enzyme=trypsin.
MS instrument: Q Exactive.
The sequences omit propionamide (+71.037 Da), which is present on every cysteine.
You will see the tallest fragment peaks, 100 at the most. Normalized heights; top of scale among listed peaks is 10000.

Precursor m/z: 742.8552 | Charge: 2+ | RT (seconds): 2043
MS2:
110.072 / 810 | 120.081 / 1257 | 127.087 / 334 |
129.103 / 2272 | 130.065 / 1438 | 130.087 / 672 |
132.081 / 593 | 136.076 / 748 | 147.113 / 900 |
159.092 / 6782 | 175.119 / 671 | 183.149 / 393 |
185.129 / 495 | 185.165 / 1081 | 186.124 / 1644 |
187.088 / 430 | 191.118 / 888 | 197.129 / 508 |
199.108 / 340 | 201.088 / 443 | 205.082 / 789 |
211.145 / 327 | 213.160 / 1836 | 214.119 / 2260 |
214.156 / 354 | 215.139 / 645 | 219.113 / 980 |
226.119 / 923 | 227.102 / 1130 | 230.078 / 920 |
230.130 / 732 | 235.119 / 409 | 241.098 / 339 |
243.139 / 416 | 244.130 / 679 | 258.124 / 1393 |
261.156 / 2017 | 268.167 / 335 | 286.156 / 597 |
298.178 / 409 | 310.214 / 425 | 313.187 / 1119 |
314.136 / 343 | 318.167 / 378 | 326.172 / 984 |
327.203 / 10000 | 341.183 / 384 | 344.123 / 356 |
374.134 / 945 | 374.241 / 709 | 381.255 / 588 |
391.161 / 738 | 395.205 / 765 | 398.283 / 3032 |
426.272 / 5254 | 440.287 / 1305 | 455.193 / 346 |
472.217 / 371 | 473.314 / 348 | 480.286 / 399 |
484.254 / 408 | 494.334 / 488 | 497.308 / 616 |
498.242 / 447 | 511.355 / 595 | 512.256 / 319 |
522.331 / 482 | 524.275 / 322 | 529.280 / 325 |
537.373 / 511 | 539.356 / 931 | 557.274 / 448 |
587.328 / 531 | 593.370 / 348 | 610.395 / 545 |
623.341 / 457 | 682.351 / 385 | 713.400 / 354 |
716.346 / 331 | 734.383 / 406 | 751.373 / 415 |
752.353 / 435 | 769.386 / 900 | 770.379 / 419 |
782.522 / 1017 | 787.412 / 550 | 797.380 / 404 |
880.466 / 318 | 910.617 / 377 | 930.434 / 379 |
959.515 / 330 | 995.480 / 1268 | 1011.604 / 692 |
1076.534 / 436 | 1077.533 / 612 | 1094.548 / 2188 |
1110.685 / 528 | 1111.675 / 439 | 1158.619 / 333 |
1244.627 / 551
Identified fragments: y2 +AD 205.082 | y3 +W 391.161 | b2 +ND 230.078 | b3 +N 344.123 | b4 +K 472.217 | b6 +PL 682.351 | b7 +S 769.386 | b9 +PE 995.480 | b9^2+ 498.242 | b10 +V 1094.548 | b4-17 455.193 | b7-18 751.373 | b7-17 752.353 | b10-18 1076.534 | b10-17 1077.533 | imm. W 159.092
Hits:
- NDNKPLSPEVWAD (confidence 90%)
Chemical formula: C65H97N17O23 | Explained intensity: 19% | Bonds covered: 8 of 12 | Termini: one end was not made by the enzyme